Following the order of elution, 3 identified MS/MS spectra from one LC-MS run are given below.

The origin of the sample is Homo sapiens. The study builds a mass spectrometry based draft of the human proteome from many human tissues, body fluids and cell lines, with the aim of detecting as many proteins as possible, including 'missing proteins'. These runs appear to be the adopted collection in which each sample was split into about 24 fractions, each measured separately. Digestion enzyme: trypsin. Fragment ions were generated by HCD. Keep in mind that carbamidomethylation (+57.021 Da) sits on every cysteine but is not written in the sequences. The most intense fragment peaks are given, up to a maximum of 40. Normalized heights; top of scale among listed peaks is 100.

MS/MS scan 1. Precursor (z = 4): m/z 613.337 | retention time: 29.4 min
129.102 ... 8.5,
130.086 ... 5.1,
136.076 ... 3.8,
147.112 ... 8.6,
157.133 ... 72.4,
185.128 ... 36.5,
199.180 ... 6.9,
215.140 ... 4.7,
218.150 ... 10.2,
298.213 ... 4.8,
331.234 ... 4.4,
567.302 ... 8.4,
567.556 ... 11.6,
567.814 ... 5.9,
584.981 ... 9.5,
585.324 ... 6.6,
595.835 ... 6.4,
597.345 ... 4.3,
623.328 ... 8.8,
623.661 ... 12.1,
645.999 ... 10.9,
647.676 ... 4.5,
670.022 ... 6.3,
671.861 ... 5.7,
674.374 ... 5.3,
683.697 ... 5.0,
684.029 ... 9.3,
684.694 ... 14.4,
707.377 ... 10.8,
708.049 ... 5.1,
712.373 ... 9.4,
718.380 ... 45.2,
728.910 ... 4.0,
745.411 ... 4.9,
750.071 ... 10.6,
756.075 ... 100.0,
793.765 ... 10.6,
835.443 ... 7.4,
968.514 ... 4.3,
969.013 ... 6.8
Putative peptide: ALLTLADGRRDESLKVDEHLAK
Est. probability: 99%
Ions assigned:
147.112,y1
218.150,y2
331.234,y3
597.345,y5
712.373,y6
584.981,y15^3
623.328,y16^3
684.694,y18^3
718.380,y19^3
756.075,y20^3
793.765,y21^3
185.128,b2
298.213,b3
707.377,b19^3
129.102,y1-H2O
130.086,y1-NH3
157.133,a2
215.140,int LT
623.661,y16^3 13C

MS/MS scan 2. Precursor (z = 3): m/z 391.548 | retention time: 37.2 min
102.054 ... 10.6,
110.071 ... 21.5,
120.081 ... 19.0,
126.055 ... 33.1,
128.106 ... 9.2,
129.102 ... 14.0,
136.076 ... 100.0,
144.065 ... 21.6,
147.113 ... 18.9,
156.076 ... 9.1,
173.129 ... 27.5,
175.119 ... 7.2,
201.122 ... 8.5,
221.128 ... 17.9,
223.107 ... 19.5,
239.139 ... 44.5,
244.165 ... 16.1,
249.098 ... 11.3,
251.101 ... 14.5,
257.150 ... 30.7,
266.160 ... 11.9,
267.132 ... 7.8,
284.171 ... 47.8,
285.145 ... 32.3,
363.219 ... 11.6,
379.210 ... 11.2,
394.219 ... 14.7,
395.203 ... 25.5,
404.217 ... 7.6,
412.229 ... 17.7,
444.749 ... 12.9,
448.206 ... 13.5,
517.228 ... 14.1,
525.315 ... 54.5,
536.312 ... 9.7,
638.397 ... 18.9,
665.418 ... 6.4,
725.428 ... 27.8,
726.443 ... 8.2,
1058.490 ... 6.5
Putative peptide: [Acetyl]-ELYSILQHK
Est. probability: 99%
Ions assigned:
147.113,y1
284.171,y2
412.229,y3
525.315,y4
638.397,y5
725.428,y6
363.219,y6^2
444.749,y7^2
285.145,b2
448.206,b3
129.102,y1-H2O
266.160,y2-H2O
394.219,y3-H2O
395.203,y3-NH3
267.132,b2-H2O
517.228,b4-H2O
144.065,a1
257.150,a2
173.129,int SI-CO
201.122,int SI
223.107,int YS-CO
251.101,int YS
379.210,int LQH
102.054,immonium E
110.071,immonium H
136.076,immonium Y

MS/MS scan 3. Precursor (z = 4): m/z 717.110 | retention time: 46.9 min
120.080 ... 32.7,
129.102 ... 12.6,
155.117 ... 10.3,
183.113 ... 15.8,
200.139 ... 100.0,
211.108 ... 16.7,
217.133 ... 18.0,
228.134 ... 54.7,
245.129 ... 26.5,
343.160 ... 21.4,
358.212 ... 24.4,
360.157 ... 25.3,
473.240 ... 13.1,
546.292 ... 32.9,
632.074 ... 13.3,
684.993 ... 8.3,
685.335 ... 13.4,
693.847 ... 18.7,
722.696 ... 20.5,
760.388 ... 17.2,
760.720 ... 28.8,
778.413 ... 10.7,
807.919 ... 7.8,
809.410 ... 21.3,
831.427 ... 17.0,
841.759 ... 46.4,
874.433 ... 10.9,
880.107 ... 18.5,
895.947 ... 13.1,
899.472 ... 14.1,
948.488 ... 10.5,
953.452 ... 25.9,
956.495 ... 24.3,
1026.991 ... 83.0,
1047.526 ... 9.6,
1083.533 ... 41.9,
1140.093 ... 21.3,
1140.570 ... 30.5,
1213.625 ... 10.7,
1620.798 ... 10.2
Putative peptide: NLDPFLLFDEFKGGRPGGFPDHPHR
Est. probability: 90%
Ions assigned:
546.292,y4
693.847,y13^2
831.427,y15^2
895.947,y16^2
953.452,y17^2
1026.991,y18^2
684.993,y18^3
1083.533,y19^2
722.696,y19^3
1140.093,y20^2
760.388,y20^3
1213.625,y21^2
809.410,y21^3
841.759,y22^3
880.107,y23^3
228.134,b2
343.160,b3
685.335,y13-NH3^2
211.108,b2-NH3
200.139,a2
217.133,int PF-CO
245.129,int PF
358.212,int PFL
360.157,int DPF
473.240,int LDPF
120.080,immonium F
760.720,y20^3 13C